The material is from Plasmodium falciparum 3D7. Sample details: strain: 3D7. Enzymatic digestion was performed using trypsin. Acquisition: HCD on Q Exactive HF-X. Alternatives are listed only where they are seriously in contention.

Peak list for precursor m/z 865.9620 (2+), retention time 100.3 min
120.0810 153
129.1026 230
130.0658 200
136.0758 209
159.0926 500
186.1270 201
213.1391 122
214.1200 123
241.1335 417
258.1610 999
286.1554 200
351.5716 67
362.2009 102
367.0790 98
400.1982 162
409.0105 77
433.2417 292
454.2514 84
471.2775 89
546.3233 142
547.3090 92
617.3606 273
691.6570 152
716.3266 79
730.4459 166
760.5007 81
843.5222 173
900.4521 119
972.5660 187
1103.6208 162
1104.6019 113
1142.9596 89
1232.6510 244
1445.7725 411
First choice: WVGGVEMELIAIATGGK [almost certain]
Mods: none; Calculated monoisotopic mass: 1729.9073 Da; Precursor mass error: +1.2 ppm; Matched intensity: 64%; Cleavages seen: 11 of 16; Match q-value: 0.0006; Protein: T-complex protein 1 subunit epsilon (PF3D7_0320300, O97282); Species: Plasmodium falciparum; Measured neutral mass: 1729.909 Da; Stretches of unproven order: W1-V2, T14-K17
Assigned peaks:
129.10: y1-H2O
159.09: imm(W)
214.12: internal VGG
258.16: a2
286.16: b2
362.20: y4
400.20: b4
433.24: y5
546.32: y6
617.36: y7
730.45: y8
843.52: y9
972.57: y10
1103.62: y11
1232.65: y12
1445.77: y15